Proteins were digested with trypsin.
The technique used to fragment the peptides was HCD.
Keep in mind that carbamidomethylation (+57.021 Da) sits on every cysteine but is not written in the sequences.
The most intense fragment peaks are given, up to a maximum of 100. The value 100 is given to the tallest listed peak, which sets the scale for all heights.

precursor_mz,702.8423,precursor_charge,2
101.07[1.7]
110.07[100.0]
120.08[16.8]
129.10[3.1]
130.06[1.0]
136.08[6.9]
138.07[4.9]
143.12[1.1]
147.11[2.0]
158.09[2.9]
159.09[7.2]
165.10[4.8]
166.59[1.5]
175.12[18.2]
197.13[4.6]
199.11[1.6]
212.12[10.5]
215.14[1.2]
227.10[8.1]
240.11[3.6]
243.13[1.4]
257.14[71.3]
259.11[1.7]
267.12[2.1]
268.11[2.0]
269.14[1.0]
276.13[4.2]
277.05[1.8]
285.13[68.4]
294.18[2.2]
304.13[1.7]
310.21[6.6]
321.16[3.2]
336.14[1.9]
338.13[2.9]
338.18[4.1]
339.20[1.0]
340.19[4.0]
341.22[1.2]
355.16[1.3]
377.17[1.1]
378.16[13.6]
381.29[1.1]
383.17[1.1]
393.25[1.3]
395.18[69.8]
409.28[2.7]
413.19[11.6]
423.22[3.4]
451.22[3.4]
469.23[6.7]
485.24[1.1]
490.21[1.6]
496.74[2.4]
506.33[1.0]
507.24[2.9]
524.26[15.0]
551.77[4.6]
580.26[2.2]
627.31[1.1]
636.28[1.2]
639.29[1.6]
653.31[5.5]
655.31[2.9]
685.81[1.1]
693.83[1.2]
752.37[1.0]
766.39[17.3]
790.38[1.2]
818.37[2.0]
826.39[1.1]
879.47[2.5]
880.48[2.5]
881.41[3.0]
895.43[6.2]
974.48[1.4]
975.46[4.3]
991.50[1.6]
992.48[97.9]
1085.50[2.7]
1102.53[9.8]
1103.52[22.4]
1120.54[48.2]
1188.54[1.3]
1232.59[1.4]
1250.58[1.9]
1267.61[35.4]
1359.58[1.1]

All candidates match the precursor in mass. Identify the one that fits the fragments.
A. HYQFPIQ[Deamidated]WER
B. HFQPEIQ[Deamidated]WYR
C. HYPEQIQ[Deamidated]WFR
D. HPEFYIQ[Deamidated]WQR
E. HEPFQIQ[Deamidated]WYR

The answer is B, HFQPEIQ[Deamidated]WYR.

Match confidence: 99%
Fragment matches: y1 (175.12) | y2 (338.18) | y3 (524.26) | y4 (653.31) | y5 (766.39) | y6 (895.43) | y7 (992.48) | y7 2+ (496.74) | y8 (1120.54) | y9 (1267.61) | b2 (285.13) | b3 (413.19) | b5 (639.29) | b6 (752.37) | b7 (881.41) | y1-NH3 (158.09) | y2-NH3 (321.16) | y3-NH3 (507.24) | y4-NH3 (636.28) | y7-H2O (974.48) | y7-NH3 (975.46) | y8-H2O (1102.53) | y8-NH3 (1103.52) | y8-H2O 2+ (551.77) | y9-NH3 (1250.58) | b2-H2O (267.12) | b3-H2O (395.18) | a2 (257.14) | precursor-H2O 2+ (693.83) | internal-PE-CO (199.11) | internal-EI-CO (215.14) | internal-PE (227.10) | internal-EI (243.13) | internal-FQ (276.13) | internal-PEI (340.19) | internal-QPE (355.16) | internal-PEIQ[Deamidated] (469.23) | internal-PEIQ[Deamidated]W (655.31) | internal-PEIQ[Deamidated]WY (818.37) | immonium Q (101.07) | immonium H (110.07) | immonium F (120.08) | immonium Y (136.08) | immonium W (159.09)